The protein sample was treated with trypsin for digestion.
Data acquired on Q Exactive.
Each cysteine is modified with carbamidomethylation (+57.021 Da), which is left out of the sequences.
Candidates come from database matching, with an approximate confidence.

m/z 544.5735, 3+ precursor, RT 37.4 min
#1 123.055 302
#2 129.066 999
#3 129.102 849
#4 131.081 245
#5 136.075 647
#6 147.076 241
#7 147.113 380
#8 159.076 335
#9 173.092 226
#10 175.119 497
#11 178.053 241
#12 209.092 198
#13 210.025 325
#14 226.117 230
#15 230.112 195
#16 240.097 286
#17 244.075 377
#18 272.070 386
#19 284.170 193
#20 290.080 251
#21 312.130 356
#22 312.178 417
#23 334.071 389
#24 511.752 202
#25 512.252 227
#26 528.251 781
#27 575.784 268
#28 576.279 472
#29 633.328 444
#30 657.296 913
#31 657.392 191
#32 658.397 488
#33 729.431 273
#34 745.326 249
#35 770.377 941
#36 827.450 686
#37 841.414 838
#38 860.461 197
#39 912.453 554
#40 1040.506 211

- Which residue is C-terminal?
  R = arginine.

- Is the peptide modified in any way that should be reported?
  No modifications to list.

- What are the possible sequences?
  ECSSQQAALESEHR (prob. 99%)

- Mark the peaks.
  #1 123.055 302 unknown
#2 129.066 999 unknown
#3 129.102 849 unknown
#4 131.081 245 unknown
#5 136.075 647 unknown
#6 147.076 241 unknown
#7 147.113 380 unknown
#8 159.076 335 unknown
#9 173.092 226 unknown
#10 175.119 497 y(1)
#11 178.053 241 unknown
#12 209.092 198 unknown
#13 210.025 325 unknown
#14 226.117 230 unknown
#15 230.112 195 unknown
#16 240.097 286 unknown
#17 244.075 377 unknown
#18 272.070 386 b(2)-H2O
#19 284.170 193 unknown
#20 290.080 251 b(2)
#21 312.130 356 unknown
#22 312.178 417 y(2)
#23 334.071 389 unknown
#24 511.752 202 y(9)-H2O²⁺
#25 512.252 227 y(9)-H2O²⁺+i
#26 528.251 781 y(4)
#27 575.784 268 y(10)-H2O²⁺
#28 576.279 472 y(10)-NH3²⁺
#29 633.328 444 unknown
#30 657.296 913 y(5)
#31 657.392 191 unknown
#32 658.397 488 unknown
#33 729.431 273 unknown
#34 745.326 249 unknown
#35 770.377 941 y(6)
#36 827.450 686 unknown
#37 841.414 838 y(7)
#38 860.461 197 unknown
#39 912.453 554 y(8)
#40 1040.506 211 y(9)

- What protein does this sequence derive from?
  Septin-interacting protein 1 (sip1, Q9Y103), residues 369 to 382.

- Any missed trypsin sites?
  Zero missed sites.

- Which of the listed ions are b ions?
  b2.

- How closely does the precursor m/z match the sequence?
  A theoretical m/z of 544.5741 puts the error at -1.1 ppm.